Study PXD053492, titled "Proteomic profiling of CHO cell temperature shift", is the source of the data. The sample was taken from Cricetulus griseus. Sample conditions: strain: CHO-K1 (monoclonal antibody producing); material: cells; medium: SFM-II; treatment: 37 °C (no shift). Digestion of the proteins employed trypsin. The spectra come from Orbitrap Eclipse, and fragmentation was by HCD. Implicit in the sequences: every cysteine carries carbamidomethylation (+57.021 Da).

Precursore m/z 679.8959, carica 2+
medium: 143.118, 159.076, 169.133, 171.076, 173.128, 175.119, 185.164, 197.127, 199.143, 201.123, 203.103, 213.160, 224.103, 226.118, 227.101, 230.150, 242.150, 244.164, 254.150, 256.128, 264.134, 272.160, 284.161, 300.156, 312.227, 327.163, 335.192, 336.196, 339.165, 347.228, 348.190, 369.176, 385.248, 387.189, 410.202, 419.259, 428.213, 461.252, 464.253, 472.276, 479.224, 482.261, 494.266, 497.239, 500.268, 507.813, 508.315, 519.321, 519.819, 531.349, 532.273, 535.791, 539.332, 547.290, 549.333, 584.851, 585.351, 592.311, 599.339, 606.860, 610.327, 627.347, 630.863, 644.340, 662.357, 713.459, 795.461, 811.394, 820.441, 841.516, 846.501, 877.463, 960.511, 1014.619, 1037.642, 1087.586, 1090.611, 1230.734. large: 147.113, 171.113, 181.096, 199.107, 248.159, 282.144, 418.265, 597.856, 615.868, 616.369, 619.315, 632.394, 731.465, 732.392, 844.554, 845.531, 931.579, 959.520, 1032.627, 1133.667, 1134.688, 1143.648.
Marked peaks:
147.113,y1+
226.118,b3+
230.150,y2-H2O+
248.159,y2+
282.144,int(PTT-H2O)
300.156,int(PTT)
327.163,b4+
347.228,y3+
387.189,int(PTTS)
410.202,b5-H2O+
418.265,y4+
428.213,b5+
497.239,b6-H2O+
500.268,int(PTTSL)
507.813,y10-H2O++
508.315,y10-H2O++ isotope
531.349,y5+
599.339,int(PTTSLV)
606.860,y12-H2O++
615.868,y12++
616.369,y12++ isotope
632.394,y6+
713.459,y7-H2O+
731.465,y7+
844.554,y8+
931.579,y9+
1014.619,y10-H2O+
1032.627,y10+
1133.667,y11+
1230.734,y12+
Top candidate: GAPTTSLVTIAVTK - 0.99
Mods: none
Molecular formula: C60H107N15O20
Calculated monoisotopic mass: 1357.7817 Da
Matched intensity: 49%
Cleavages seen: 12 of 13
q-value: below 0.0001
Observed mass: 1357.777 Da
Probably mixed in: ASLQNLLSASQAR, charge 2, m/z 679.87; its peaks: b2+ 159.076, y1+ 175.119, b3+ 272.160, y6+ 619.315, b6+ 627.347, y9+ 959.520, y10+ 1087.586